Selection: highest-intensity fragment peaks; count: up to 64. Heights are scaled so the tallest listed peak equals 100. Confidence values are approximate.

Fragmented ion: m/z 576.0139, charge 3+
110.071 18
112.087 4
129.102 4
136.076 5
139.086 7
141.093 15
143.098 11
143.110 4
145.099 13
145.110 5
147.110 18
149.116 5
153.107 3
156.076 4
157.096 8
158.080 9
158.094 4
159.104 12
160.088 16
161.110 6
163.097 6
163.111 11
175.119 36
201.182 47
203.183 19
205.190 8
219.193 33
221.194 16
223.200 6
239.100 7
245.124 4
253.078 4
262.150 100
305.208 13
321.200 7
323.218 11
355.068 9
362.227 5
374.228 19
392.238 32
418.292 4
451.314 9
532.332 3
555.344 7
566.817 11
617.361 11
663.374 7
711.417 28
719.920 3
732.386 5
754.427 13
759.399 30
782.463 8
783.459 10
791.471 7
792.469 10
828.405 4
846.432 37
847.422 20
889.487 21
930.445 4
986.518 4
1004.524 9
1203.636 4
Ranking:
1) K(+304.21)EK(+304.21)DSELLR | toss-up, 60%
2) (+304.21)-KEK(+304.21)DSELLR | long shot, 20%
Measured neutral mass: 1725.020 Da
Ions assigned (best match): 112.087 R-NH3 immonium, 158.094 y1-NH3, 175.119 y1, 555.344 b4++, 617.361 y5, 663.374 b6++, 719.920 b7++, 732.386 y6

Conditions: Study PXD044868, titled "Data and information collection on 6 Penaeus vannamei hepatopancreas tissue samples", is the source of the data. Derived from Penaeus vannamei. The sample: material: hepatopancreas; treatment: white spot syndrome virus infection; time: 12 h post infection. Digestion was done with trypsin. These spectra were measured on Q Exactive HF.